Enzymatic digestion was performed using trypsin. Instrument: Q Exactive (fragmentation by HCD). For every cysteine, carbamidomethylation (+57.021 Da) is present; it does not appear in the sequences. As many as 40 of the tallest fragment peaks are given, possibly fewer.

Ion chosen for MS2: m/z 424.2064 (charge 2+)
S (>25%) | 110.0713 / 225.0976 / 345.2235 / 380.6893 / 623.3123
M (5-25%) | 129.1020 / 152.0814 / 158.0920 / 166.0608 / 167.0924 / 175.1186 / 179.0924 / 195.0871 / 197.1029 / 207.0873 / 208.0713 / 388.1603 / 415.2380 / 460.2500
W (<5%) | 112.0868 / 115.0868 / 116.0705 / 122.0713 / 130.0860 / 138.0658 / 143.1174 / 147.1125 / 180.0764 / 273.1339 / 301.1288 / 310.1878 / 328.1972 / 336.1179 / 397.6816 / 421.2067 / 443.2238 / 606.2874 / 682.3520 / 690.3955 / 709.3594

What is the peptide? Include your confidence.
  SHYDGIR (confident, 99%)

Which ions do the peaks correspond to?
{"y1": 175.1186, "y3": 345.2235, "y4": 460.2500, "y5": 623.3123, "y6^2": 380.6893, "b2": 225.0976, "b3": 388.1603, "y1-NH3": 158.0920, "y3-NH3": 328.1972, "y4-NH3": 443.2238, "y5-NH3": 606.2874, "b2-H2O": 207.0873, "a2": 197.1029, "internal HY-CO": 273.1339, "internal HY": 301.1288, "internal YDG": 336.1179, "H immonium": 110.0713, "R-NH3 immonium": 112.0868}

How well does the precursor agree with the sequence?
With a calculated m/z of 424.2065, the error comes to -0.2 ppm.

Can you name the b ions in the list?
b2 and b3.